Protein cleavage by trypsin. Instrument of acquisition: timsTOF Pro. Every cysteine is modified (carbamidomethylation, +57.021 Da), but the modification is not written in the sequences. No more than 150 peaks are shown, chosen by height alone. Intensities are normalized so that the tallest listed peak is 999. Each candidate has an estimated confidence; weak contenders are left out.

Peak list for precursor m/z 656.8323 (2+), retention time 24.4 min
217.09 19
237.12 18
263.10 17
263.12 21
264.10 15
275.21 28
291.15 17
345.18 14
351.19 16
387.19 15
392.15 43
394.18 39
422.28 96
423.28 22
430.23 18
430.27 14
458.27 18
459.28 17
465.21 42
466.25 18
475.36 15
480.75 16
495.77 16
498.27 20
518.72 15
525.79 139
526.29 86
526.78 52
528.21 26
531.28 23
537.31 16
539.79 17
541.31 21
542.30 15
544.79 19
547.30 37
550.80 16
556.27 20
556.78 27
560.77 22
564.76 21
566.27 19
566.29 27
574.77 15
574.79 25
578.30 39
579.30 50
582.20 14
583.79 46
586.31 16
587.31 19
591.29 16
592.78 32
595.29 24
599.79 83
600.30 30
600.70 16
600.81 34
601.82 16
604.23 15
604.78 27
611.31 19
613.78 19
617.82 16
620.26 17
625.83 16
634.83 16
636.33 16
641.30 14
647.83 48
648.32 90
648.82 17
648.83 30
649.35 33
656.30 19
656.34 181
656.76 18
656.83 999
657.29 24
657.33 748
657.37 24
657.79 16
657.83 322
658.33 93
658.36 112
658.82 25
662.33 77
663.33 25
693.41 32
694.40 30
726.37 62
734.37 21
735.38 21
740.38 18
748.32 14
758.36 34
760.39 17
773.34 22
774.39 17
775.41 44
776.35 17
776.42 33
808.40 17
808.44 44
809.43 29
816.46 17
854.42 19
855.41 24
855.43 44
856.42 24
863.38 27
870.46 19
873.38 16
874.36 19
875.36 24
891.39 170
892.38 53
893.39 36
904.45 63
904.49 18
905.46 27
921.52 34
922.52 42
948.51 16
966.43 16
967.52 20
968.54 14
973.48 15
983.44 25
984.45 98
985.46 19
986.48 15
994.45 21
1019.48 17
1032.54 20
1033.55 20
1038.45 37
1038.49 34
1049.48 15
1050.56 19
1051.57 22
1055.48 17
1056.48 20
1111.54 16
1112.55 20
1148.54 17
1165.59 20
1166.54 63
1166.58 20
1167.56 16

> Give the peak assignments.
y2 = 275.21, y3 = 422.28, y4 = 537.31, y5 = 693.41, y6 = 808.44, y7 = 921.52, y8 = 1050.56, y8²⁺ = 525.79, y9 = 1165.59, b2 = 263.10, b3 = 392.15, b5 = 620.26, b6 = 776.35, b7 = 891.39, b8 = 1038.45, b9 = 1166.54, y7-NH3 = 904.49, y8-H2O = 1032.54, y9-NH3²⁺ = 574.79, b6-H2O = 758.36, b7-H2O = 873.38, b7-NH3 = 874.36, b9-H2O = 1148.54, b9-H2O²⁺ = 574.77, prec-H2O²⁺ = 647.83, prec-NH3²⁺ = 648.32, prec²⁺ = 656.83, int(RDFK) = 547.30, y8²⁺ M+1 = 526.29, y8²⁺ M+2 = 526.78, prec-NH3²⁺ M+1 = 648.82, prec²⁺ M+1 = 657.33, prec²⁺ M+2 = 657.83, prec²⁺ M+3 = 658.33, y8-H2O M+1 = 1033.55, y8 M+1 = 1051.57, y9 M+1 = 1166.58

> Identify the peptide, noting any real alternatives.
FDEIDRDFKK, firm

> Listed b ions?
b2, b3, b5, b6, b7, b8 and b9.